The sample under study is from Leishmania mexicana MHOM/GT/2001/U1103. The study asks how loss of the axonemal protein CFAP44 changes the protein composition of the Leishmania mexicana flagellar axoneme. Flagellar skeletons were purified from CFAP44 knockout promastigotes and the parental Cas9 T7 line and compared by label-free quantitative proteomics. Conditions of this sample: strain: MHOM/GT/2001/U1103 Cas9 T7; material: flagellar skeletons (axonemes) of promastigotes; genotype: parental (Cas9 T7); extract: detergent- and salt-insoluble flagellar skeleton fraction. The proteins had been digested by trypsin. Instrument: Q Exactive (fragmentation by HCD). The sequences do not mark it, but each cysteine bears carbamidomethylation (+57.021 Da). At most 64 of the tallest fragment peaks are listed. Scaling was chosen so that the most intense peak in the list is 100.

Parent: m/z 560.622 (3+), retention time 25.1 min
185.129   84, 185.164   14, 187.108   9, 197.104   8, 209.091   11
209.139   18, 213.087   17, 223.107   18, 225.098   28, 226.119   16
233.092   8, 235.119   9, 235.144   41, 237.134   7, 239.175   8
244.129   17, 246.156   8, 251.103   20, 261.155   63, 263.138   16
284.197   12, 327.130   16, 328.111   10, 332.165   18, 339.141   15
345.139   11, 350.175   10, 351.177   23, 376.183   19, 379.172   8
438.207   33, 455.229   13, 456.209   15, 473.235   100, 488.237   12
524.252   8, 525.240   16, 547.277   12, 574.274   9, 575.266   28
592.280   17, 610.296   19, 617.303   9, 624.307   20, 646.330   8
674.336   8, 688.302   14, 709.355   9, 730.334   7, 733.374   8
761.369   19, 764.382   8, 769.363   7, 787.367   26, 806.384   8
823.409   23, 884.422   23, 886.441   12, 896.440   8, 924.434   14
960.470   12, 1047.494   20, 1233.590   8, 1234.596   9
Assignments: y2 (261.155), y3 (376.183), y4 (473.235), y5 (610.296), y7 (823.409), y8 (960.470), y9 (1047.494), y9++ (524.252), y11 (1233.590), y11++ (617.303), b2 (185.129), b3 (284.197), y2-NH3 (244.129), y4-H2O (455.229), y4-NH3 (456.209), y5-H2O (592.280), y7-NH3 (806.384), int. SV (187.108), int. SH-CO (197.104), int. VH-CO (209.139), int. PD (213.087), int. YS-CO (223.107), int. SH (225.098), int. YS-H2O (233.092), int. HP (235.119), int. VY-CO (235.144), int. VH (237.134), int. YS (251.103), int. VY (263.138), int. PDN (327.130), int. SHN (339.141), int. HNV (351.177), int. VSHN (438.207), int. HNVH (488.237), y11 iso1 (1234.596)
Peptide candidates:
1) ALVYSVSHNVHPDNK (prob. 0.99)
Molecular formula: C74H114N22O23
Share of listed intensity explained: 67%
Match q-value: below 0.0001
Protein match: Isobutyryl-CoA dehydrogenase, mitochondrial (LMXM_27_0930, E9AYZ5)
Residues: 325-339
Precursor neutral mass: 1678.844 Da